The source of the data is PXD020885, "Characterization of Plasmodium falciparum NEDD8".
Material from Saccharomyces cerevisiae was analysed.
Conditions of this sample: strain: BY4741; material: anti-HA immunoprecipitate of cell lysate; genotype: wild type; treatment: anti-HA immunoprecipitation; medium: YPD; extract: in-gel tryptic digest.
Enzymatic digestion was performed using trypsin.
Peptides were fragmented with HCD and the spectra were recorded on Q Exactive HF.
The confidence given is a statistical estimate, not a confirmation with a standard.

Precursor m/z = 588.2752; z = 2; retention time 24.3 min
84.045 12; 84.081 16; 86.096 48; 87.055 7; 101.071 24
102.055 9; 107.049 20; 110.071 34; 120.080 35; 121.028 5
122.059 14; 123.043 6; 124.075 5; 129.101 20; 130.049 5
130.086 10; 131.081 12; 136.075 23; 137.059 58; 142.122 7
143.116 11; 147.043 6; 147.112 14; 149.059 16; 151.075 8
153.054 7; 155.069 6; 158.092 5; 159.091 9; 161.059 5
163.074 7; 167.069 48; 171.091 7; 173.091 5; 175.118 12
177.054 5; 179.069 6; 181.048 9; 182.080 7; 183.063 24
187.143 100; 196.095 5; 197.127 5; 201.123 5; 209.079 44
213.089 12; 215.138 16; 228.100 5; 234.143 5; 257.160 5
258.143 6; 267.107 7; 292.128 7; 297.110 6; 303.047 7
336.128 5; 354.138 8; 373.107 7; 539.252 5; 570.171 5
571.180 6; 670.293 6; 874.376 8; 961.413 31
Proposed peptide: TISGFMNYSR [strong, 90%]
PTMs: none
Calculated mass: 1174.5441 Da
Cleavages seen: 5 of 9
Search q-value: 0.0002
Residues whose order the peaks leave open: T1-I2, G4-F5, N7-S9
Fragment ions:
84.045 12 ?; 84.081 16 ?; 86.096 48 immonium L/I; 87.055 7 immonium N; 101.071 24 ?
102.055 9 ?; 107.049 20 ?; 110.071 34 ?; 120.080 35 immonium F; 121.028 5 ?
122.059 14 ?; 123.043 6 ?; 124.075 5 ?; 129.101 20 ?; 130.049 5 ?
130.086 10 ?; 131.081 12 ?; 136.075 23 immonium Y; 137.059 58 ?; 142.122 7 ?
143.116 11 ?; 147.043 6 ?; 147.112 14 ?; 149.059 16 ?; 151.075 8 ?
153.054 7 ?; 155.069 6 ?; 158.092 5 y1-NH3; 159.091 9 ?; 161.059 5 ?
163.074 7 ?; 167.069 48 ?; 171.091 7 ?; 173.091 5 ?; 175.118 12 y1
177.054 5 ?; 179.069 6 ?; 181.048 9 ?; 182.080 7 ?; 183.063 24 ?
187.143 100 a2; 196.095 5 ?; 197.127 5 b2-H2O; 201.123 5 ?; 209.079 44 ?
213.089 12 ?; 215.138 16 b2; 228.100 5 ?; 234.143 5 ?; 257.160 5 ?
258.143 6 int ISG; 267.107 7 ?; 292.128 7 int SGF; 297.110 6 ?; 303.047 7 ?
336.128 5 ?; 354.138 8 ?; 373.107 7 ?; 539.252 5 y4; 570.171 5 ?
571.180 6 ?; 670.293 6 y5; 874.376 8 y7; 961.413 31 y8